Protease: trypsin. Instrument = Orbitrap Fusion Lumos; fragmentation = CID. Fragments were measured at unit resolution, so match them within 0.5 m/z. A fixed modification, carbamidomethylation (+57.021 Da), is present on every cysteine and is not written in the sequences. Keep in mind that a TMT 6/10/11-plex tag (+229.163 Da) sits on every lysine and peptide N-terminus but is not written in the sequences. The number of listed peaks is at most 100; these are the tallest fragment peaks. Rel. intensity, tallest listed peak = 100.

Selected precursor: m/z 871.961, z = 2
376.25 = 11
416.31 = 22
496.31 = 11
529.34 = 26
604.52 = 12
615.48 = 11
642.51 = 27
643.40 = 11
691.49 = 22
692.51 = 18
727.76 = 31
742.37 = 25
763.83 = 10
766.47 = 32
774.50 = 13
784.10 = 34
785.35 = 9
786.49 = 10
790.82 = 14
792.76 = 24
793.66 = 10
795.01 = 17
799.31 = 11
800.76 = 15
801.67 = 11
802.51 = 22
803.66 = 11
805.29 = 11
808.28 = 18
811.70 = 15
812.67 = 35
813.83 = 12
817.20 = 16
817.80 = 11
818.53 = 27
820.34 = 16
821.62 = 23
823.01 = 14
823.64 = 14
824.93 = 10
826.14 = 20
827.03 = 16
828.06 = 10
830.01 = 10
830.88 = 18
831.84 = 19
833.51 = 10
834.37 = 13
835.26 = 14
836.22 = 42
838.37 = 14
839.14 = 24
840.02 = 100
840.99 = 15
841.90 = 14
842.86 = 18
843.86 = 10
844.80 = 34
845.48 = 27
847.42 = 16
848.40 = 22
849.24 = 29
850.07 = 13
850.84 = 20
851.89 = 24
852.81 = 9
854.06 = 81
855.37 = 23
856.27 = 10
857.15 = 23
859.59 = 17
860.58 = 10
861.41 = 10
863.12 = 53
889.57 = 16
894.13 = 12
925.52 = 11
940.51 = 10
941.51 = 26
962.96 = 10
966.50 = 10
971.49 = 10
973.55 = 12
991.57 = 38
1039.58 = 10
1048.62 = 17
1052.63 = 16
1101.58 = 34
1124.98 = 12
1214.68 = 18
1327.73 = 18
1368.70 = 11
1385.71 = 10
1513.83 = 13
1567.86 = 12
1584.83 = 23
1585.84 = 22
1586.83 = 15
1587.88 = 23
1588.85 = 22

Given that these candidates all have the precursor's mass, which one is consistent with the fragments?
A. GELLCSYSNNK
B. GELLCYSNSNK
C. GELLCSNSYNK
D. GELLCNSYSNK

Answer: A
Matched b and y fragment ions: 14 for A, 11 for B, 11 for C and 10 for D.

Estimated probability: 99%
Annotated peaks: 863.12 precursor-H2O(2+), 1101.58 y7, 642.51 b4, 941.51 y6, 529.34 b3, 416.31 b2, 691.49 y4, 802.51 b5, 1214.68 y8, 1327.73 y9, 1052.63 b7, 889.57 b6, 604.52 y3, 643.40 b4 13C, 803.66 b5 13C, 376.25 y1